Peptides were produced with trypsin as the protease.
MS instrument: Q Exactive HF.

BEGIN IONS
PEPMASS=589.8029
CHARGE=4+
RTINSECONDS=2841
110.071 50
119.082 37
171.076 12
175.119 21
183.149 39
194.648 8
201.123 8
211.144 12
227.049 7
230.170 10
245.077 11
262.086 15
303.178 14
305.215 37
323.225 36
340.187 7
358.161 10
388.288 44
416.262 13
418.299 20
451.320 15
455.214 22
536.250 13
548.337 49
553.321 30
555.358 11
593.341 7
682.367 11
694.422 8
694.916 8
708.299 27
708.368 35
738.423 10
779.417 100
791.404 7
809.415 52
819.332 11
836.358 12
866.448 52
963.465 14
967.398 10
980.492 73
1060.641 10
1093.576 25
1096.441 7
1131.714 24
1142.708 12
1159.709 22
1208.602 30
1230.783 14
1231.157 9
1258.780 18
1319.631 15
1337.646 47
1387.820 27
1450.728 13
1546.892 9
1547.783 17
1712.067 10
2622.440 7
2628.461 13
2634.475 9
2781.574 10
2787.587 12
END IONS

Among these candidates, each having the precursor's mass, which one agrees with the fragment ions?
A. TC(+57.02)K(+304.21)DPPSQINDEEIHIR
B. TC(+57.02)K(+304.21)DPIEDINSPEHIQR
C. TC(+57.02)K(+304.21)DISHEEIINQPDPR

Select B (TC(+57.02)K(+304.21)DPIEDINSPEHIQR). Matches among the b and y ions: 5 for A, 15 for B and 4 for C.

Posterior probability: 0.99
Fragment matches: {"H immonium": 110.07, "y1": 175.12, "PI-CO internal": 183.15, "PI internal": 211.14, "ED internal": 245.08, "b2": 262.09, "y2": 303.18, "whole tag": 305.22, "PIE internal": 340.19, "IED internal": 358.16, "y3": 416.26, "DPIE internal": 455.21, "K(+304.21)D internal": 548.34, "y4": 553.32, "C(+57.02)K(+304.21) internal": 593.34, "y5": 682.37, "C(+57.02)K(+304.21)D internal": 708.37, "y6": 779.42, "b4-H2O": 791.40, "b4": 809.42, "y7": 866.45, "y8-NH3": 963.47, "y8": 980.49, "y9": 1093.58, "y10": 1208.60, "y11-H2O": 1319.63, "y11": 1337.65, "y12": 1450.73, "y13": 1547.78}